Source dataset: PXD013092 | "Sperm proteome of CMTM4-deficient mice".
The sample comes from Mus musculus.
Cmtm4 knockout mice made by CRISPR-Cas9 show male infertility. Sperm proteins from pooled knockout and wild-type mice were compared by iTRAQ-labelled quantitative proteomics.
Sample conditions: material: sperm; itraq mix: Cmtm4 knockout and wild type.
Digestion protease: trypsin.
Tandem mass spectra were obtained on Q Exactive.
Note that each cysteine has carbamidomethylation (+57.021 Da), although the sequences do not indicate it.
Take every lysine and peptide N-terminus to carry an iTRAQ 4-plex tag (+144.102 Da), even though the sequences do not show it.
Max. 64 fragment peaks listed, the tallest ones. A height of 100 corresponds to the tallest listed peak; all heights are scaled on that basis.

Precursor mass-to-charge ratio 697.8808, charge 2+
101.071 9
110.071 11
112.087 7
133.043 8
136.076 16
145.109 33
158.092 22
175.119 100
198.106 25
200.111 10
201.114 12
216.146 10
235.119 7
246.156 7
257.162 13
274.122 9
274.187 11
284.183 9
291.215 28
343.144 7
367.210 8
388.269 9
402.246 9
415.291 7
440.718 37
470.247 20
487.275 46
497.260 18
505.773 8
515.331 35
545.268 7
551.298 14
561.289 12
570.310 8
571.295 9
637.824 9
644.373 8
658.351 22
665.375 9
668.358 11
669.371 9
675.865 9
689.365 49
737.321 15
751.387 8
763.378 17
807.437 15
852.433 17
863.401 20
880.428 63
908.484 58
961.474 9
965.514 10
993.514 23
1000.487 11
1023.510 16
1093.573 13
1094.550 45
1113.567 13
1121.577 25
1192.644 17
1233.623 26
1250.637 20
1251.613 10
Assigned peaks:
101.071,Imm-Q
112.087,Imm-R-NH3
136.076,Imm-Y
145.109,intact tag
158.092,y1-NH3
175.119,y1
257.162,y2-NH3
274.187,y2
402.246,y3
440.718,b6^2
470.247,b3-NH3
487.275,b3
497.260,b7^2
515.331,y4
561.289,b8^2
570.310,b4-H2O
571.295,b4-NH3
644.373,y5
689.365,p-NH3^2
751.387,b5
807.437,y6
852.433,a6
863.401,b6-NH3
880.428,b6
908.484,y7
965.514,a7
993.514,b7
1023.510,y8
1093.573,a8
1094.550,y9
1121.577,b8
Peptide: RADTYELQVR (prob. 99%)
Monoisotopic mass: 1393.7436 Da | Precursor error: +2.5 ppm | Order not fixed by the main ion series: none